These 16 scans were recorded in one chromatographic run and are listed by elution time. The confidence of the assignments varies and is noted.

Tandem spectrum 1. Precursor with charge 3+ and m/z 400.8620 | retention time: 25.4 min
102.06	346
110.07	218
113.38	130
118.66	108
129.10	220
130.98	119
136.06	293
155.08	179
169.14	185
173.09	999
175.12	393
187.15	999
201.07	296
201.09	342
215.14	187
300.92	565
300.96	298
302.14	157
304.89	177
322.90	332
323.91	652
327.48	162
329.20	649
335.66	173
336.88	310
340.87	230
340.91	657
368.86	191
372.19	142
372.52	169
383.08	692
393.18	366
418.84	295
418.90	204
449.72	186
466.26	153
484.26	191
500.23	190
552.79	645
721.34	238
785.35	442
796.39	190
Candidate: no reliable match

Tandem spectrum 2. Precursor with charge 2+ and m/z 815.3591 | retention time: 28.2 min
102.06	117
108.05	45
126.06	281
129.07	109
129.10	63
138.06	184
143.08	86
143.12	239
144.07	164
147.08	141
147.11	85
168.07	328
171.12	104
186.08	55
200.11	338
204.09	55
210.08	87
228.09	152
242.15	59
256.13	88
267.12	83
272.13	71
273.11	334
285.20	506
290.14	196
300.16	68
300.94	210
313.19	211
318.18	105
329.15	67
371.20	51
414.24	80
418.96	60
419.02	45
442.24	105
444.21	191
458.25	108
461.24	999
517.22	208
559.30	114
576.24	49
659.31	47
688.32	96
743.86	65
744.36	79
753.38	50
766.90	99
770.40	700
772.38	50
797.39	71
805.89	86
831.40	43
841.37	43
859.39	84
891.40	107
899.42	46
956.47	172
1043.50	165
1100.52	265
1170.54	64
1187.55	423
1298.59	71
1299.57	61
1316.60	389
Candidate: not identified

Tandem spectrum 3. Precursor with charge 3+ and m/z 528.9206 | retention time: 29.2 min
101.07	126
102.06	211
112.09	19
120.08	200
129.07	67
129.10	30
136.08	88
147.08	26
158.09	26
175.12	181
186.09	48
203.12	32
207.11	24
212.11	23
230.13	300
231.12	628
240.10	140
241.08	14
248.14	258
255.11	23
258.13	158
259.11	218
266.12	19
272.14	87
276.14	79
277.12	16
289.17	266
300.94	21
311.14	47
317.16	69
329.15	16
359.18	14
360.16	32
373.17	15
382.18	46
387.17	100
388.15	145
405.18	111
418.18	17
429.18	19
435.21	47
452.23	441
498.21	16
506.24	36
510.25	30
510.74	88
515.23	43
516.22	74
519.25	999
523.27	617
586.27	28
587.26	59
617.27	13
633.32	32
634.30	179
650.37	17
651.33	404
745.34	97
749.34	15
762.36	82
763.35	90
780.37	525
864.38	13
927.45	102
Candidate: no peptide assigned

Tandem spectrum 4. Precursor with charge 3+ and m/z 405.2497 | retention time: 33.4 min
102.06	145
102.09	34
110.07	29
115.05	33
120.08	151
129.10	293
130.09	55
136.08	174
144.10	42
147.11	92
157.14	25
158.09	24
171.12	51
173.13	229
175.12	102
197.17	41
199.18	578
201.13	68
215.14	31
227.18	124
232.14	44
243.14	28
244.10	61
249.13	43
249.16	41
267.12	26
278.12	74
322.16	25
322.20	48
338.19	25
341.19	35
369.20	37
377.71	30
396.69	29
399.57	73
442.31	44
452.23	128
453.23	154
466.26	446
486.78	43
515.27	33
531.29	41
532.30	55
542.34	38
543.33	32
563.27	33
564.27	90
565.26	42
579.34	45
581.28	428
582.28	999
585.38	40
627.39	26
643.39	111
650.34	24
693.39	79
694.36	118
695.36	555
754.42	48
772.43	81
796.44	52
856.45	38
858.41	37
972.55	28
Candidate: none found

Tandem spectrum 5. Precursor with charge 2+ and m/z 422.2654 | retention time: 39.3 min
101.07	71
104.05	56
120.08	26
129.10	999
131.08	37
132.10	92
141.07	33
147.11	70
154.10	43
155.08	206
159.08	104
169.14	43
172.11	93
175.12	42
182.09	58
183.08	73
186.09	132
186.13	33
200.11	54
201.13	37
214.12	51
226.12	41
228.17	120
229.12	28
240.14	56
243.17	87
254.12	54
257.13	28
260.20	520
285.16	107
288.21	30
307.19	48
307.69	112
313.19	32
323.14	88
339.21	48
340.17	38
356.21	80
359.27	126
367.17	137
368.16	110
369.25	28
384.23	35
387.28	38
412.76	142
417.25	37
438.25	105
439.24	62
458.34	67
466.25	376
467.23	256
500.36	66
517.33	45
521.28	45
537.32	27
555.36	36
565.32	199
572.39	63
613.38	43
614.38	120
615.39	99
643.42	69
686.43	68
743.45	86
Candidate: none found

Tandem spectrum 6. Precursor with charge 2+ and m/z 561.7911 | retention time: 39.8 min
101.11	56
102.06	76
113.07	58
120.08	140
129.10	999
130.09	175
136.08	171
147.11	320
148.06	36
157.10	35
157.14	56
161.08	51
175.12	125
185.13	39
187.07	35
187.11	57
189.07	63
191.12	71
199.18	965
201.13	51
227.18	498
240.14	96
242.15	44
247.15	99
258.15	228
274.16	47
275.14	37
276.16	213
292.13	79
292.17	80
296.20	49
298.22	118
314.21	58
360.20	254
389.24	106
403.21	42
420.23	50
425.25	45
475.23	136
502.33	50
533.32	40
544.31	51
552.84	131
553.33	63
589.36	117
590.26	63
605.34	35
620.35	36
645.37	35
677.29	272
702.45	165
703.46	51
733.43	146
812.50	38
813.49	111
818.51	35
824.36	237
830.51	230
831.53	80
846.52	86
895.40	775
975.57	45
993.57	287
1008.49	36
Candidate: no confident match

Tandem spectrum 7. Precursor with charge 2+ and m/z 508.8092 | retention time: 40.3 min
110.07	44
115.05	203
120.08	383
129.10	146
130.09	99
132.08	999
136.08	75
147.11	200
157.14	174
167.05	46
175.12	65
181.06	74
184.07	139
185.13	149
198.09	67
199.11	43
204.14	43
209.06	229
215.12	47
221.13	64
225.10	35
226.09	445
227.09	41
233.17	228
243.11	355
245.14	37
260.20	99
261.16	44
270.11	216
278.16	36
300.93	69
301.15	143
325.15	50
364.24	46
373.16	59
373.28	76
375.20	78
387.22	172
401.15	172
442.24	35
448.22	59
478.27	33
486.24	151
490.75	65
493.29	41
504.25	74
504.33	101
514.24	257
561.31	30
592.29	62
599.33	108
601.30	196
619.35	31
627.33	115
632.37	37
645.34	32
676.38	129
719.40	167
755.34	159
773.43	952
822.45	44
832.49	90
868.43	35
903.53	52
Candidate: IAISGEIVSK, fair
Peak labels:
- y1-18, 129.10
- y1-17, 130.09
- y1, 147.11
- a2, 157.14
- b2, 185.13
- y6, 632.37
- y7, 719.40
- y8, 832.49
- y9, 903.53
Probable second peptide in the scan: LLHELTDVPEAER/3 at m/z 507.94, with y1 175.12, b3 364.24, y3 375.20, b4 493.29, y4 504.25, y5 601.30, b7 822.45

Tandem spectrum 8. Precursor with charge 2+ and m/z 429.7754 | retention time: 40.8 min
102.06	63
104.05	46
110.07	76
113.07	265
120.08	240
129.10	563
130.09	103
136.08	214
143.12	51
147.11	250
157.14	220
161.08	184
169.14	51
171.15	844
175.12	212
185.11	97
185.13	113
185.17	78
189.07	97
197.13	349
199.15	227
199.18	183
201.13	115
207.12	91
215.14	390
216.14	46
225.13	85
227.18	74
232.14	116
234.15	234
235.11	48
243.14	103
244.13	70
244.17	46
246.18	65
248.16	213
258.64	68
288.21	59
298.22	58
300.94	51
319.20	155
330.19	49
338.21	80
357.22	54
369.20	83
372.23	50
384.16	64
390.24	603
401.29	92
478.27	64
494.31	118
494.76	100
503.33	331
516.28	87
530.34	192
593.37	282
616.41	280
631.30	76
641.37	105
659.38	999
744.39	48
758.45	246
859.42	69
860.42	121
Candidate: ELLIAATK, firm
Precursor mass error: +16.3 ppm | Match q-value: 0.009
Peak labels:
- a1, 102.06
- y1-18, 129.10
- y1-17, 130.09
- y1, 147.11
- a2, 215.14
- b2-18, 225.13
- b2, 243.14
- internal AAT, 244.13
- y2, 248.16
- y3, 319.20
- b3-18, 338.21
- internal IAAT, 357.22
- y4-18, 372.23
- y4, 390.24
- y5, 503.33
- b6-18, 593.37
- y6, 616.41
Probable second peptide in the scan: LALKDIDFHGR/3 at m/z 428.91, with y1 175.12, b2 185.13, y2 232.14, b3 298.22, y3 369.20, y4 516.28, y5 631.30, y6 744.39, y7 859.42

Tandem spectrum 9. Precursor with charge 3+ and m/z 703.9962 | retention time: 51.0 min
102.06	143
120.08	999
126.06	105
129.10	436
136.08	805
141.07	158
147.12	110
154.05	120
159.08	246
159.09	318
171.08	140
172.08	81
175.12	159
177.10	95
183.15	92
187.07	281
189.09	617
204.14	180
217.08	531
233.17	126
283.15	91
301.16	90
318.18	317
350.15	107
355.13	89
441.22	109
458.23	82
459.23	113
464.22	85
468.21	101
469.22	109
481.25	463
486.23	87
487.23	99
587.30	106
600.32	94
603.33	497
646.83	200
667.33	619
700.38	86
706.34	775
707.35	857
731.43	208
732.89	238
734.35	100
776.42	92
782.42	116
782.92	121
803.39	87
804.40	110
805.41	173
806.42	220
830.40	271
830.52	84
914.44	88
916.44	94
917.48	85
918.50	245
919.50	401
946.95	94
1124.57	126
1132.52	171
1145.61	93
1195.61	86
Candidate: unidentified

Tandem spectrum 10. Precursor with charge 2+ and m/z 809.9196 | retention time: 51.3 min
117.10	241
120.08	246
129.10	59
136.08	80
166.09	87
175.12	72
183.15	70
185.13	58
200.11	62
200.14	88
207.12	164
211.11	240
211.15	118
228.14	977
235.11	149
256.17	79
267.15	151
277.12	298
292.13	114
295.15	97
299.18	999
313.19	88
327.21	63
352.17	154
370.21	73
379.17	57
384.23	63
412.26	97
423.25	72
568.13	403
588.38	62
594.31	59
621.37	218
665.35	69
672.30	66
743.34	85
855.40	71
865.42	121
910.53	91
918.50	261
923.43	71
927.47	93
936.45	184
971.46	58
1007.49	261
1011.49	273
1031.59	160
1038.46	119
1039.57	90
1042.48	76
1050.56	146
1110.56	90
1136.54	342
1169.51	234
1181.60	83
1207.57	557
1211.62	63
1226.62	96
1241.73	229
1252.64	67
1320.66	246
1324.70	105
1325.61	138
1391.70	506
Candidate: not identified

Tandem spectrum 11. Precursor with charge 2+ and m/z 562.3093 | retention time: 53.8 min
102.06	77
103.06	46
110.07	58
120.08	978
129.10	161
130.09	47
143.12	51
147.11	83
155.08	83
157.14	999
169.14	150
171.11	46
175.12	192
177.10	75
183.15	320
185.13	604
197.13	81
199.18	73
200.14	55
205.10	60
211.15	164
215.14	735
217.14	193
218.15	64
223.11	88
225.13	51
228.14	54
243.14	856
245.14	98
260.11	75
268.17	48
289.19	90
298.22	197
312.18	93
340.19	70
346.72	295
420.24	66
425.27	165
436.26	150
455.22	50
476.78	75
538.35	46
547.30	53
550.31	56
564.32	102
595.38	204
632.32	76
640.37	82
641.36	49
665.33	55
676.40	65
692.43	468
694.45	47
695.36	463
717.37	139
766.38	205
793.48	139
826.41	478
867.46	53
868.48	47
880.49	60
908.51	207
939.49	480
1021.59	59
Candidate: no peptide assigned

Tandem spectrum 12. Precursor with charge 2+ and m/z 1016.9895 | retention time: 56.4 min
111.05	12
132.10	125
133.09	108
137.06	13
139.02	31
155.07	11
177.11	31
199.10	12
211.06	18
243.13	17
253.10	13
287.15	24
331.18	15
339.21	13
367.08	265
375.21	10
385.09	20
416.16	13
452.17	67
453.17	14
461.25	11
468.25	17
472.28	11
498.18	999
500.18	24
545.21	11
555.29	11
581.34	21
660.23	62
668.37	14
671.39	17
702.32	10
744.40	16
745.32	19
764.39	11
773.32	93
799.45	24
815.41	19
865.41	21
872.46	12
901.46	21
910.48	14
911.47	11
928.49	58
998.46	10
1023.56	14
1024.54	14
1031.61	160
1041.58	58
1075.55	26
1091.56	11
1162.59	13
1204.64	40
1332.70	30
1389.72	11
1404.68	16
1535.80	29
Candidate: no confident match

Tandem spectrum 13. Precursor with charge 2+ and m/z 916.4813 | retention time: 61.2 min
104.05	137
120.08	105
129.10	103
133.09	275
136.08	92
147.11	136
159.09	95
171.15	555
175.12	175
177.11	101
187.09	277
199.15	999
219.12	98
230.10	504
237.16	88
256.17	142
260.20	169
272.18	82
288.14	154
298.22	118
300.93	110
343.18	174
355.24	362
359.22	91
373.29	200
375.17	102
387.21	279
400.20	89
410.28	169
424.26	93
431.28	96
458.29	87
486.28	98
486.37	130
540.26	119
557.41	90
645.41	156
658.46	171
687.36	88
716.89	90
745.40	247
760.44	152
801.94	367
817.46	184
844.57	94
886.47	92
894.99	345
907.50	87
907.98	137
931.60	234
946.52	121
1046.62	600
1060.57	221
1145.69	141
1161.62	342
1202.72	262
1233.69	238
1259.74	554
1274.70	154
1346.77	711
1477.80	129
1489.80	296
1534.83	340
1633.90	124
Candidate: unassigned

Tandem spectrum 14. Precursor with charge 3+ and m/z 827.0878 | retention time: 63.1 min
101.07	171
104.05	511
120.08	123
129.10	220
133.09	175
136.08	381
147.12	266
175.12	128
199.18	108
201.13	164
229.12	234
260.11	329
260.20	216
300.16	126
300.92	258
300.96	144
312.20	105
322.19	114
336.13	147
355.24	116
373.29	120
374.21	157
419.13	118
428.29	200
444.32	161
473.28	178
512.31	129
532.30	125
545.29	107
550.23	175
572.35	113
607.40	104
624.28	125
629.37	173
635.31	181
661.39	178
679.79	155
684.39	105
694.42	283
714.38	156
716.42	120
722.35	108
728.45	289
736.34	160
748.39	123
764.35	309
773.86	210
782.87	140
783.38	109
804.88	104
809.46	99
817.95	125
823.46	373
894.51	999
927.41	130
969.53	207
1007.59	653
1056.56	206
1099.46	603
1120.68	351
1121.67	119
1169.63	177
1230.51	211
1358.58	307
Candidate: no peptide assigned

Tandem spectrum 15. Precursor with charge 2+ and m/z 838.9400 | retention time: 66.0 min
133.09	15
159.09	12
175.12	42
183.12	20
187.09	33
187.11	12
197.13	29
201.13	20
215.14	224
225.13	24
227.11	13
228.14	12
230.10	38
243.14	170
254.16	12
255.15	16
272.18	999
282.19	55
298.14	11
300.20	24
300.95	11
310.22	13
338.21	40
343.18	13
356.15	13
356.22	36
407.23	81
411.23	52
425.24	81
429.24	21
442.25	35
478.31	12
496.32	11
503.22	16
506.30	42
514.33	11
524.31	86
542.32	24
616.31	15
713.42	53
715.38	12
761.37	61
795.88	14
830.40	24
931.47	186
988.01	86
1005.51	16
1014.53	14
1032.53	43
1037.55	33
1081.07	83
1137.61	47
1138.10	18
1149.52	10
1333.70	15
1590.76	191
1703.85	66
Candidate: unidentified

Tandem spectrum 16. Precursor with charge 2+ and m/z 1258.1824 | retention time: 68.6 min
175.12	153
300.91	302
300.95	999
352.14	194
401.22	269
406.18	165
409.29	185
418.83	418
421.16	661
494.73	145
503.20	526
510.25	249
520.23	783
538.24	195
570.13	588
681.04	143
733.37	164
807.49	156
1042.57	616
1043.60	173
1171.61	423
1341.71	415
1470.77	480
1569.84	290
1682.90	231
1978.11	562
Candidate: GFM(ox)SVPVVLVEGIEPIVGFQPER, good
Precursor mass error: +12.3 ppm | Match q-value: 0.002 | Source protein: NrdH-redoxin (CKN69_03925, A0A2R7ZU28) | Organism: Carnobacterium divergens
Peak labels:
- y1, 175.12
- b3, 352.14
- y3, 401.22
- b4-18, 421.16
- b5-18, 520.23
- b5, 538.24
- y6, 733.37
- y9, 1042.57
- y10, 1171.61
- y12, 1341.71
- y13, 1470.77
- y14, 1569.84
- y15, 1682.90
- y18, 1978.11

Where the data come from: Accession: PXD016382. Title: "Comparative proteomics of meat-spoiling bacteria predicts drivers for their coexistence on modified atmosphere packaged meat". Conditions of this sample: material: bacterial cells; medium: meat simulation medium; time: exponential growth phase. The proteins underwent trypsin digestion. The peptide ions were fragmented by HCD; the mass spectrometer was Q Exactive HF-X.